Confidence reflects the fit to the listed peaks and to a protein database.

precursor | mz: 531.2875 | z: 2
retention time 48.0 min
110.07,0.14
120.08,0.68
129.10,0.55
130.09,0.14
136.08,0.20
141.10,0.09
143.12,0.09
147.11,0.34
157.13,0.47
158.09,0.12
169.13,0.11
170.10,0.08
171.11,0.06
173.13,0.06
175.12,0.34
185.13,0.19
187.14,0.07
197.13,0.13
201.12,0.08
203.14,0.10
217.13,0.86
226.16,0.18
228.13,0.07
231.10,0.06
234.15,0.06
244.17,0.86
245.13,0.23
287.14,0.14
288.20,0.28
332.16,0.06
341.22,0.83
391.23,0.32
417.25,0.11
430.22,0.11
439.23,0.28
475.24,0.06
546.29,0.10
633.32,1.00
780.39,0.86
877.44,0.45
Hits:
  LAPFSEELR (near certain, 99%)
Formula: C48H76N12O15 | Monoisotopic mass: 1060.5553 Da | Mass error: +4.8 ppm | Explained intensity: 56% | Backbone bonds with an ion: 7 of 8 | Source protein: Apolipoprotein A-I (APOA1, A0A9L0RR06) | Organism: Equus caballus | Precursor neutral mass: 1060.560 Da | Order not fixed by the main ion series: L1-A2
Fragment ions: 120.08 Imm-F, 157.13 a2, 158.09 y1-NH3, 175.12 y1, 185.13 b2, 217.13 internal PF-CO, 245.13 internal PF, 288.20 y2, 332.16 internal PFS, 417.25 y3, 430.22 y7-H2O 2+, 439.23 y7 2+, 546.29 y4, 633.32 y5, 780.39 y6, 877.44 y7

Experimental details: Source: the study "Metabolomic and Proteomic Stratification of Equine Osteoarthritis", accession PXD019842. Origin (species): Equus caballus. Recorded for this sample: material: synovial fluid; extract: ProteoMiner depleted. The digestion used trypsin. Measured on Q Exactive.